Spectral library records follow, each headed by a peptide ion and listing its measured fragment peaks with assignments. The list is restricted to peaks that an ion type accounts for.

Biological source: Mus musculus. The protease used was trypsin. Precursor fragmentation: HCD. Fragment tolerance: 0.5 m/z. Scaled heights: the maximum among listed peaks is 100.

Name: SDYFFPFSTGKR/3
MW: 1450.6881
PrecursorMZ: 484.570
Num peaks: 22
120.21 14 immonium F
136.11 78 immonium Y
157.03 25 y1-H2O
175.05 24 y1 or a2
203.06 18 b2
348.31 7 y6²⁺
366.10 7 b3
396.87 100 y7²⁺
461.28 8 y4
470.43 39 y8²⁺
543.88 4 y9²⁺
548.30 35 y5
549.32 10 y5 isotope
632.29 9 a5
695.38 29 y6
696.41 11 y6 isotope
774.41 2 y7-H2O
775.47 4 y7-NH3
792.44 76 y7
793.42 33 y7 isotope
939.50 11 y8
940.50 5 y8 isotope
ID confidence: confident, 99%

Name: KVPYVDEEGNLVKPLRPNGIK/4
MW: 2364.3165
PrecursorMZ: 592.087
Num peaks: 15
129.14 81 y1-H2O
136.11 11 immonium Y
147.04 10 y1
228.14 17 b2
447.96 14 y8²⁺
511.90 17 y9²⁺
703.61 22 y13²⁺
713.63 100 y19³⁺
768.02 22 y14²⁺
832.66 18 y15²⁺ or b15-H2O²⁺
890.23 47 y16²⁺
894.54 22 y8
939.81 49 y17²⁺
1021.32 25 y18²⁺
1022.62 15 y9
ID confidence: confident, 99%

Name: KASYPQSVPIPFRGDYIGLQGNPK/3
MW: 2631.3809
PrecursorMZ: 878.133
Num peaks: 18
129.19 18 y1-H2O
147.11 5 y1
244.16 20 y2
415.15 6 y4
450.24 13 b4
713.50 5 y7
781.45 7 y14²⁺
843.60 9 b8-H2O
886.71 33 y16²⁺
936.43 7 y17²⁺
979.76 13 y18²⁺
989.44 7 y9
1092.28 100 y20²⁺
1109.74 6 b20²⁺
1173.90 11 y21²⁺
1195.36 21 b22²⁺
1217.39 23 y22²⁺
1252.89 21 y23²⁺
ID confidence: confident, 99%